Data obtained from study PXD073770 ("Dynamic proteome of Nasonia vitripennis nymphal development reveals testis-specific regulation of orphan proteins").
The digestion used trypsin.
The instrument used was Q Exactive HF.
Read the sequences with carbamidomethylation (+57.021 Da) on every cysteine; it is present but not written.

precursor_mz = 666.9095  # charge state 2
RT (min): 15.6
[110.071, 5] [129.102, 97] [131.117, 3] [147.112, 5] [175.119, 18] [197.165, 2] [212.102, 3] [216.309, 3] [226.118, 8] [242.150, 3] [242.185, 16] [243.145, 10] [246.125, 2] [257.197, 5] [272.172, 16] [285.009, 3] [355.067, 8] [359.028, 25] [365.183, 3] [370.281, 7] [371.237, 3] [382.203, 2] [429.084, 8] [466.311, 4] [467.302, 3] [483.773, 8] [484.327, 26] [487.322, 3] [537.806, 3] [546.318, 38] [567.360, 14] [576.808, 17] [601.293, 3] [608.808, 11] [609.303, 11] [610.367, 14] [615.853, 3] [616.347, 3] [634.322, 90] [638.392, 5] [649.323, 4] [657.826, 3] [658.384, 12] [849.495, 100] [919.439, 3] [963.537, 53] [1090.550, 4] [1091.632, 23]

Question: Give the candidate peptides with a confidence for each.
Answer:
* IKKNPNAPVVPR (99%)

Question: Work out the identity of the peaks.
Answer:
175.12: y(1)
212.10: internal-NP
242.19: b(2)
243.15: internal-KN
257.20: internal-KK
272.17: y(2)
370.28: b(3)
371.24: y(3)
466.31: b(4)-H2O
467.30: b(4)-NH3
484.33: b(4)
537.81: y(10)-NH3++
546.32: y(10)++
567.36: y(5)
610.37: y(11)++
638.39: y(6)
849.50: y(8)
963.54: y(9)
1091.63: y(10)

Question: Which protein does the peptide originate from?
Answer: Alpha-1,4 glucan phosphorylase (100117812, A0A7M7H8P1), residues 591 to 602.

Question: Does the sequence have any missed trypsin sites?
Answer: 2, namely after K2 and K3.

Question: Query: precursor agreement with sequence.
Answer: The m/z should be 666.9092 in theory, so the error is +0.5 ppm.

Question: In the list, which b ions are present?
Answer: b2, b3 and b4.